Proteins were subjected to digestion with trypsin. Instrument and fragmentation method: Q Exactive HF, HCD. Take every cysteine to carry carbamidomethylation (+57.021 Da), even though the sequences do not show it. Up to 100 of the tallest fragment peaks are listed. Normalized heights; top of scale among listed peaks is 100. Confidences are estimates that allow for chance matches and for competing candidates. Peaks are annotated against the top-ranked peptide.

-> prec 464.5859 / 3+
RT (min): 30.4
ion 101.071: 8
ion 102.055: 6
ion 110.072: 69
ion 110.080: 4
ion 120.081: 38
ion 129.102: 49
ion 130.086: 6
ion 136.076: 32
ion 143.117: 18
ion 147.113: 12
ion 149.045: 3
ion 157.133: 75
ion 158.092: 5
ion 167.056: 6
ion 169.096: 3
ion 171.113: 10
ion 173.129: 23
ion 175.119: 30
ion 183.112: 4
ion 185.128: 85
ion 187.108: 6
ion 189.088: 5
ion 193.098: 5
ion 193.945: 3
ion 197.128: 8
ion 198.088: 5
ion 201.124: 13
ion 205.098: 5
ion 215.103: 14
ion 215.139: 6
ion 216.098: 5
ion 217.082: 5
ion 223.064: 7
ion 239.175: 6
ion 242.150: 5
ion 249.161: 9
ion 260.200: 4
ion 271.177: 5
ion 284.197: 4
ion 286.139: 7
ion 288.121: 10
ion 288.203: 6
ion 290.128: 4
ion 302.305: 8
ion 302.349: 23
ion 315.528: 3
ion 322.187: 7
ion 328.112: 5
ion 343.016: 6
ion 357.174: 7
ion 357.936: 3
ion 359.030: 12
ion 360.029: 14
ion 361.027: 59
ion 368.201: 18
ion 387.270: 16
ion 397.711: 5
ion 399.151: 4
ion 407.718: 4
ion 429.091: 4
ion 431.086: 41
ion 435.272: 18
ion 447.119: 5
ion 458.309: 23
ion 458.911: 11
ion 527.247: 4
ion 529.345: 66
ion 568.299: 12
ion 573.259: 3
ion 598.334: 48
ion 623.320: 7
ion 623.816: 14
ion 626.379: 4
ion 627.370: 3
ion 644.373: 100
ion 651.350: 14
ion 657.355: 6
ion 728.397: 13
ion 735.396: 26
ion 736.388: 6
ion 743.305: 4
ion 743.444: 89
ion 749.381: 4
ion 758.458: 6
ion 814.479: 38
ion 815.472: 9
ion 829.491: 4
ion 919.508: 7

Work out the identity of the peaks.
101.07: imm. Q
102.06: imm. E
110.07: imm. H
120.08: b2-H2O^2+
136.08: imm. Y
158.09: y1-NH3
175.12: y1
288.12: int SEA
322.19: y2
368.20: y5^2+
397.71: b7^2+
435.27: y3
458.91: parent-NH3^3+
527.25: b5-NH3
568.30: y9^2+
598.33: y4
623.32: y10-H2O^2+
623.82: y10-NH3^2+
657.36: b6
735.40: y5
919.51: y7

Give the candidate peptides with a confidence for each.
KQSEALHYLFR (firm)
Likely also present: LAVDAAVIR (2+), giving b2 185.13, b3 284.20, y2 288.20, y3 387.27, y4 458.31, y5 529.35, y6 644.37, y7 743.44, y8 814.48